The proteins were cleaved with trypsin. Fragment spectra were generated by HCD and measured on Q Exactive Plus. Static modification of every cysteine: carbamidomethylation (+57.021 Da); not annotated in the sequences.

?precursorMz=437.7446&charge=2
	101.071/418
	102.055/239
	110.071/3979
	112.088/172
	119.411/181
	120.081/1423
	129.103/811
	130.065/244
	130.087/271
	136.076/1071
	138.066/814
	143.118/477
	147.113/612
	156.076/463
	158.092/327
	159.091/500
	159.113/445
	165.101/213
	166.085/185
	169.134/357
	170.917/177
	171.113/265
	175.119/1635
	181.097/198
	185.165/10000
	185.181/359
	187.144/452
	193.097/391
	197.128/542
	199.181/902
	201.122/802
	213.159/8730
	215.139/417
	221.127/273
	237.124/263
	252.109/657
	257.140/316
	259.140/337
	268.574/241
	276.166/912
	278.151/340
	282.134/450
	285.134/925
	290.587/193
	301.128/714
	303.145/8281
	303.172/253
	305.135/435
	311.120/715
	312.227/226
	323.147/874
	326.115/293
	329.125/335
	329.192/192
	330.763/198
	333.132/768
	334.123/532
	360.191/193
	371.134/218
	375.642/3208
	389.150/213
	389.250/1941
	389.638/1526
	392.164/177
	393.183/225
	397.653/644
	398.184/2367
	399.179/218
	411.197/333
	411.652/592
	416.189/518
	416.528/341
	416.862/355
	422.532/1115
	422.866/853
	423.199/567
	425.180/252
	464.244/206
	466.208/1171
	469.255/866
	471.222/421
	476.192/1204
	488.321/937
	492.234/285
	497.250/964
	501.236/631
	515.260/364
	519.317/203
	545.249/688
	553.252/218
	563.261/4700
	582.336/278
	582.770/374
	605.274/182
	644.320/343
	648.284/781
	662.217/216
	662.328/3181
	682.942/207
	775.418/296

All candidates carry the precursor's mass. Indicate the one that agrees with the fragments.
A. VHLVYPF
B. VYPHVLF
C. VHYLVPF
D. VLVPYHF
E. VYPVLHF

The answer is VLVPYHF, option D.

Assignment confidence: 99%
Peak annotations: 166.09 y1 +F, 303.15 y2 +H, 466.21 y3 +Y, 563.26 y4 +P, 282.13 y4^2, 662.33 y5 +V, 775.42 y6 +L, 213.16 b2 +VL, 312.23 b3 +V, 285.13 y2-18, 545.25 y4-18, 185.17 a2, 169.13 int VP-28, 197.13 int VP, 301.13 int YH, 360.19 int VPY, 398.18 int PYH, 497.25 int VPYH, 110.07 immonium H, 120.08 immonium F, 136.08 immonium Y